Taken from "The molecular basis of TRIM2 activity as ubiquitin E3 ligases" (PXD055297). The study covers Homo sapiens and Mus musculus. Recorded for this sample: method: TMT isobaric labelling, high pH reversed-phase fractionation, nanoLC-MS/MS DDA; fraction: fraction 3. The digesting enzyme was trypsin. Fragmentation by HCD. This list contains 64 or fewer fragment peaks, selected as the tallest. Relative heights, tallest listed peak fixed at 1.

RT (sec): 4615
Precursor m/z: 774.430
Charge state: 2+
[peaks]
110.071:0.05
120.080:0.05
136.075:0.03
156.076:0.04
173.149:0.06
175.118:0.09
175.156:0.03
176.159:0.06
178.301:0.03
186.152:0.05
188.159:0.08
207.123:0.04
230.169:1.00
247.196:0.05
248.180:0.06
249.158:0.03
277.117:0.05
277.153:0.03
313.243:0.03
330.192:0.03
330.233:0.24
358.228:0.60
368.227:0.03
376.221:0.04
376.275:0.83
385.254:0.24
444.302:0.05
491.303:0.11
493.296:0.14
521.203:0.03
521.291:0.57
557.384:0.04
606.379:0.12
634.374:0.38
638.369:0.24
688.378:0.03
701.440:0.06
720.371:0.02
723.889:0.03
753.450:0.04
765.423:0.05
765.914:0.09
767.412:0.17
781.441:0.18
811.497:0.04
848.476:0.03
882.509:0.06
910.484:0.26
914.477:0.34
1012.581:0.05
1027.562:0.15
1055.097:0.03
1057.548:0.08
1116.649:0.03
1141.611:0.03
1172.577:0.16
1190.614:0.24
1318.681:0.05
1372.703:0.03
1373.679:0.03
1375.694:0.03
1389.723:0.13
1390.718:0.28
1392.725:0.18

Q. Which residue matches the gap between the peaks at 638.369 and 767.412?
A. The difference is 129.043, which corresponds to glutamate (E), residue mass 129.043.

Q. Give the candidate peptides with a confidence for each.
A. (+229.16)-QYIFEFDK(+229.16)
Estimated confidence: confident, 99%
Next best: none found

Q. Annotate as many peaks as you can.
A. 120.080 -> imm(F) | 136.075 -> imm(Y) | 230.169 -> whole tag | 249.158 -> int(YI-CO) | 277.117 -> int(FE) | 277.153 -> int(YI) | 330.233 -> a1 | 358.228 -> b1 | 376.275 -> y1 | 491.303 -> y2 | 493.296 -> a2 | 521.291 -> b2 | 606.379 -> a3 | 634.374 -> b3 | 638.369 -> y3 | 753.450 -> a4 | 765.423 -> parent-H2O++ | 765.914 -> parent-NH3++ | 767.412 -> y4 | 781.441 -> b4 | 910.484 -> b5 | 914.477 -> y5 | 1027.562 -> y6 | 1057.548 -> b6 | 1172.577 -> b7
Likely interfering peptide: (+229.16)-TLISGM(+15.99)IDEPHAIVVDPLR (3+, m/z 774.43): 175.118 -> y1 | 385.254 -> y3 | 444.302 -> b2 | 557.384 -> b3 | 701.440 -> b5 | 811.497 -> y7 | 848.476 -> b6 | 1116.649 -> y10